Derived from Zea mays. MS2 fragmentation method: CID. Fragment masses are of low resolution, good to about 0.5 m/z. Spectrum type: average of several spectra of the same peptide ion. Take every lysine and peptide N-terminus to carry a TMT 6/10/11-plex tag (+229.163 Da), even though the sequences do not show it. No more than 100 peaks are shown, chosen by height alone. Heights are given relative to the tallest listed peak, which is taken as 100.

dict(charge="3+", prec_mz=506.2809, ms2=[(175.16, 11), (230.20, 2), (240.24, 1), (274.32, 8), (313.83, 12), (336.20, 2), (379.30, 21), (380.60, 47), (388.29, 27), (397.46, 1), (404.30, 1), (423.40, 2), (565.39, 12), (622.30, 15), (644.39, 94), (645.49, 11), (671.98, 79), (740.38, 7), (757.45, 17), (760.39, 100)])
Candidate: SSVDAALQQNVR [firm, 99%]
Theoretical neutral mass: 1515.8208 Da | Matched intensity: 96% | Bond coverage: 6 of 11
Fragment annotation: 175.16 y1 | 274.32 y2 | 379.30 y6++ | 380.60 b6++ | 388.29 y3 | 404.30 b2 | 565.39 b9++ | 622.30 b10++ | 644.39 y5 | 645.49 y5 isotope | 671.98 b11++ | 740.38 y6-NH3 | 757.45 y6 | 760.39 b6